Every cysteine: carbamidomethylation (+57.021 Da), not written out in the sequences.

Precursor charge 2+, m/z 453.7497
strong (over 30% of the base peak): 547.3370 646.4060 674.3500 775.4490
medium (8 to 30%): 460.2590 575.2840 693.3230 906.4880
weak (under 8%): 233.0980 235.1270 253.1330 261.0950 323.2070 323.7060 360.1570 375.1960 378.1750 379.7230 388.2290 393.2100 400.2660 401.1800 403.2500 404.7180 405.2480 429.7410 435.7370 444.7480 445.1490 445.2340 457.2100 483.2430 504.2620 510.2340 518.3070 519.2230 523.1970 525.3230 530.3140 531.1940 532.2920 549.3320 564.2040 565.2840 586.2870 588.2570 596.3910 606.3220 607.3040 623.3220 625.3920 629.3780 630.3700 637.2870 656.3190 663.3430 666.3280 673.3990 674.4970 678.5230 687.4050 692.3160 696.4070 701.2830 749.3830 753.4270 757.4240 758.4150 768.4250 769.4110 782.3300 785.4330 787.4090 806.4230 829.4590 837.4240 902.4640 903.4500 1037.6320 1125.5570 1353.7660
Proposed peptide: MEVFRPK
Estimated probability: 0.98
Modifications: none | Intensity explained: 56% | Observed mass: 905.485 Da | Order taken from the database: R5-K7
Peak assignments:
- 400.2660: y3
- 547.3370: y4
- 646.4060: y5
- 323.7060: y5++
- 775.4490: y6
- 388.2290: y6++
- 261.0950: b2
- 360.1570: b3
- 530.3140: y4-NH3
- 629.3780: y5-NH3
- 758.4150: y6-NH3
- 233.0980: a2
- 444.7480: precursor-H2O++
- 445.2340: precursor-NH3++
- 906.4880: precursor
- 403.2500: int(VFR)
- 532.2920: int(EVFR)

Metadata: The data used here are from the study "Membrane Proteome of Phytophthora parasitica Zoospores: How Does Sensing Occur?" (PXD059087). Source organism: Phytophthora nicotianae. Experimental condition: material: zoospore flagella membrane fraction; time: zoospore stage; medium: V8 liquid medium, then 2% water agar for 7 days, zoospores released in water; extract: membrane-enriched (Mem-PER), SDS-PAGE gel band in-gel tryptic digest. For digestion, trypsin was used. Measured on timsTOF Pro.